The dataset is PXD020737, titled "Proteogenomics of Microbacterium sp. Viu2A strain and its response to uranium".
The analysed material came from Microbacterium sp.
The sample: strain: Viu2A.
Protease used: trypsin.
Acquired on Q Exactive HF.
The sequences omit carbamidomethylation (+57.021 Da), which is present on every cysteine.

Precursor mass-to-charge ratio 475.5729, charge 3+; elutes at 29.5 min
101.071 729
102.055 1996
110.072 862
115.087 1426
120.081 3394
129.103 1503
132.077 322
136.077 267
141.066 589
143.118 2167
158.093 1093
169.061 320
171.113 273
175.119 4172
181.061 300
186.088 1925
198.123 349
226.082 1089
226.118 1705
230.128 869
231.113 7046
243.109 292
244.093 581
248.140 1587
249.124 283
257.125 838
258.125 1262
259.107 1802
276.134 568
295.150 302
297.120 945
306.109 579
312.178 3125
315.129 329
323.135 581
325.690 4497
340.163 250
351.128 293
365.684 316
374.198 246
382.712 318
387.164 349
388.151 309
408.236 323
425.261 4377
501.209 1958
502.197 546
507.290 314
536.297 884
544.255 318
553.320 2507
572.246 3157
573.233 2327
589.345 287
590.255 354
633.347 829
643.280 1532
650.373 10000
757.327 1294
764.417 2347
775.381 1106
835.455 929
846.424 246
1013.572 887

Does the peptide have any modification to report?
Nope.

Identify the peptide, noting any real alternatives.
QFENAANPQIHR
Probability: 99%
Other possibilities: none found

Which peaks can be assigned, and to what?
[(175.119, "y1"), (312.178, "y2"), (425.261, "y3"), (553.320, "y4"), (650.373, "y5"), (325.690, "y5^2"), (764.417, "y6"), (382.712, "y6^2"), (835.455, "y7"), (276.134, "b2"), (590.255, "b5"), (158.093, "y1-NH3"), (295.150, "y2-NH3"), (408.236, "y3-NH3"), (536.297, "y4-NH3"), (633.347, "y5-NH3"), (374.198, "y6-NH3^2"), (258.125, "b2-H2O"), (259.107, "b2-NH3"), (387.164, "b3-H2O"), (388.151, "b3-NH3"), (501.209, "b4-H2O"), (502.197, "b4-NH3"), (572.246, "b5-H2O"), (573.233, "b5-NH3"), (643.280, "b6-H2O"), (757.327, "b7-H2O"), (101.071, "a1"), (248.140, "a2"), (186.088, "NA internal"), (198.123, "PQ-CO internal"), (226.082, "EN-H2O internal"), (226.118, "PQ internal"), (244.093, "EN internal"), (257.125, "NAA internal"), (297.120, "ENA-H2O internal"), (315.129, "ENA internal"), (340.163, "NPQ internal"), (102.055, "imm E"), (110.072, "imm H"), (120.081, "imm F")]

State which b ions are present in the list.
b2 and b5.

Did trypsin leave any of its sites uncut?
None were missed.

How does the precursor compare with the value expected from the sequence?
Using the theoretical m/z of 475.5725, one obtains an error of +0.8 ppm.

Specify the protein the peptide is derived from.
Cysteine synthase A (cysK, A0ACD4B229, Microbacterium maritypicum), residues 145 to 156.